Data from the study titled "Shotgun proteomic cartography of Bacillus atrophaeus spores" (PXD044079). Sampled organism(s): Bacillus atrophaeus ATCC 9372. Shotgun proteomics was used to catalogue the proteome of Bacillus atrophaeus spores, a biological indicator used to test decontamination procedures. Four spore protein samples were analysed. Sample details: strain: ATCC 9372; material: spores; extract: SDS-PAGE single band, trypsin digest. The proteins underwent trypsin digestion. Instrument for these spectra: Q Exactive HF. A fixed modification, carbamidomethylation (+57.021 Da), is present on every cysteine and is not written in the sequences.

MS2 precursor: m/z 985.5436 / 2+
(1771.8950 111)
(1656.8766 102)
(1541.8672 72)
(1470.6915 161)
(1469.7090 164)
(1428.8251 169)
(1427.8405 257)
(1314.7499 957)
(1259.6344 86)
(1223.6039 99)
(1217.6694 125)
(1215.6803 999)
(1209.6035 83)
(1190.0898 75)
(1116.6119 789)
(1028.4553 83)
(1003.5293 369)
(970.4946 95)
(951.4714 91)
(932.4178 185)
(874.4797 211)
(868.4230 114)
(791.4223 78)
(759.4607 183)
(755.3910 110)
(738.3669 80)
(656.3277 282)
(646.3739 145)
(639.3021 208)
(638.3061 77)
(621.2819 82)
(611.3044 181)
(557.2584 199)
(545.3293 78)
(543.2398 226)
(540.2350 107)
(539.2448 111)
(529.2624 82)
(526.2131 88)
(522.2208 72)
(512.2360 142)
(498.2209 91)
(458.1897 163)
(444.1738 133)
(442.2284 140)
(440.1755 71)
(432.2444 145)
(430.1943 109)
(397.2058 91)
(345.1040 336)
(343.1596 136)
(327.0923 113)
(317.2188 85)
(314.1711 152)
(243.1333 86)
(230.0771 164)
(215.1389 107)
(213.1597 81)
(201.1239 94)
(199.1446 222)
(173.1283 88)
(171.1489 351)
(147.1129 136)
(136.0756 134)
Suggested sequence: VVDN(deam)NIVVLEDLTLDAVK (0.80) or VVDNN(deam)IVVLEDLTLDAVK (0.10)
Ion assignments for the leading candidate: y1 147.11, y3 317.22, y4 432.24, y5 545.33, y6 646.37, y7 759.46, y8 874.48, y9 1003.53, y10 1116.61, y11 1215.68, y12 1314.75, y13 1427.84, y14 1541.87, b2 199.14, b3 314.17, b5 543.24, b6 656.33, b7 755.39, b5-NH3 526.21, b6-H2O 638.31, b6-NH3 639.30, b7-NH3 738.37, a2 171.15, IV internal 213.16, LT internal 215.14, N(deam)N internal 230.08, LE internal 243.13, N(deam)NI internal 343.16, DN(deam)N internal 345.10, N(deam)NIV internal 442.23, VDN(deam)N internal 444.17, DN(deam)NI internal 458.19